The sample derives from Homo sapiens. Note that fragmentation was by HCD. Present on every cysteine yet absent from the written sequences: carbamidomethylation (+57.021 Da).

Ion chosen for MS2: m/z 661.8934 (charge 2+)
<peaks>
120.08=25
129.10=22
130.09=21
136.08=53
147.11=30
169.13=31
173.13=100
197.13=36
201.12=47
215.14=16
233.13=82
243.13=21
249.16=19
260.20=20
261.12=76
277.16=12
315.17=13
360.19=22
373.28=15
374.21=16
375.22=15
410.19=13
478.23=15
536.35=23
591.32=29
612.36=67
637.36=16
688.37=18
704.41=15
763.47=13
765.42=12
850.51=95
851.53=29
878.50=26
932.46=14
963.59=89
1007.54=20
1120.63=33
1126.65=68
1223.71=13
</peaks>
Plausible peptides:
1. VPYISNIYLIK | 0.99
Formula: C65H103N13O16 | Monoisotopic mass: 1321.7646 Da | Precursor error: +5.8 ppm | Matched intensity: 78% | Backbone bonds with an ion: 9 of 10 | From protein: Procollagen-lysine,2-oxoglutarate 5-dioxygenase 1 (PLOD1, Q02809) | Location: 448-458 | Taxon: Homo sapiens | Neutral mass: 1321.772 Da | Residues whose order the peaks leave open: N6-I7
Peak labels: 129.10 = y1-H2O | 130.09 = y1-NH3 | 136.08 = imm Y | 147.11 = y1 | 169.13 = a2 | 173.13 = internal IS-CO | 197.13 = b2 | 201.12 = internal IS | 233.13 = internal PY-CO | 249.16 = internal YI-CO | 260.20 = y2 | 261.12 = internal PY | 277.16 = internal YI | 315.17 = internal ISN | 360.19 = b3 | 373.28 = y3 | 374.21 = internal PYI | 478.23 = internal YISN | 536.35 = y4 | 612.36 = y10++ | 688.37 = internal PYISNI | 763.47 = y6 | 850.51 = y7 | 963.59 = y8 | 1126.65 = y9 | 1223.71 = y10